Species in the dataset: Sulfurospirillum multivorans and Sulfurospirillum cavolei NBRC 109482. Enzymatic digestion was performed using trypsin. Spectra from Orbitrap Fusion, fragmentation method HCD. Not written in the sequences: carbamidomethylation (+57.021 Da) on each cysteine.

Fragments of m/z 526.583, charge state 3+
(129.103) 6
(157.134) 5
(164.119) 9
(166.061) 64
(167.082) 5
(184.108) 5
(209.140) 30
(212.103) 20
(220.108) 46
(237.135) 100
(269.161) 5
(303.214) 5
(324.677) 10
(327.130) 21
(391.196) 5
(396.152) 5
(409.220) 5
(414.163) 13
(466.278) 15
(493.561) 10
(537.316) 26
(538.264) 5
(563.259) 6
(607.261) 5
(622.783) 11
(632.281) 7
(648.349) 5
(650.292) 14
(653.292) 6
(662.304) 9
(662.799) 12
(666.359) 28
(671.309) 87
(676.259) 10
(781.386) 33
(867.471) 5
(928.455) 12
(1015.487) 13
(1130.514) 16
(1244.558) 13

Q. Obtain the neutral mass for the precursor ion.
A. That works out to 1576.727 Da: (m/z − 1.00728) × 3.

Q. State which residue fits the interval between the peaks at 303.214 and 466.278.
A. Gap of 163.064 observed, consistent with residue mass 163.063 for tyrosine (Y).

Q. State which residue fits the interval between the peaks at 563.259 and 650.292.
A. The observed gap, 87.033, agrees with the residue mass of serine (S), 87.032.

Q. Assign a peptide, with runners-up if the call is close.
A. {"VHPNDSFDEAYRK": "confident"}

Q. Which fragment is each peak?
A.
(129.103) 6 [y(1)-H2O+]
(157.134) 5 [?]
(164.119) 9 [?]
(166.061) 64 [?]
(167.082) 5 [?]
(184.108) 5 [int. PN-CO]
(209.140) 30 [a(2)+]
(212.103) 20 [int. PN]
(220.108) 46 [?]
(237.135) 100 [b(2)+]
(269.161) 5 [y(4)++]
(303.214) 5 [y(2)+]
(324.677) 10 [y(5)-H2O++]
(327.130) 21 [int. PND]
(391.196) 5 [y(6)++]
(396.152) 5 [?]
(409.220) 5 [?]
(414.163) 13 [int. PNDS]
(466.278) 15 [y(3)+]
(493.561) 10 [y(12)+++]
(537.316) 26 [y(4)+]
(538.264) 5 [?]
(563.259) 6 [b(5)+]
(607.261) 5 [?]
(622.783) 11 [y(10)++]
(632.281) 7 [b(6)-H2O+]
(648.349) 5 [y(5)-H2O+]
(650.292) 14 [b(6)+]
(653.292) 6 [?]
(662.304) 9 [y(11)-H2O++]
(662.799) 12 [y(11)-NH3++]
(666.359) 28 [y(5)+]
(671.309) 87 [y(11)++]
(676.259) 10 [int. PNDSFD]
(781.386) 33 [y(6)+]
(867.471) 5 [?]
(928.455) 12 [y(7)+]
(1015.487) 13 [y(8)+]
(1130.514) 16 [y(9)+]
(1244.558) 13 [y(10)+]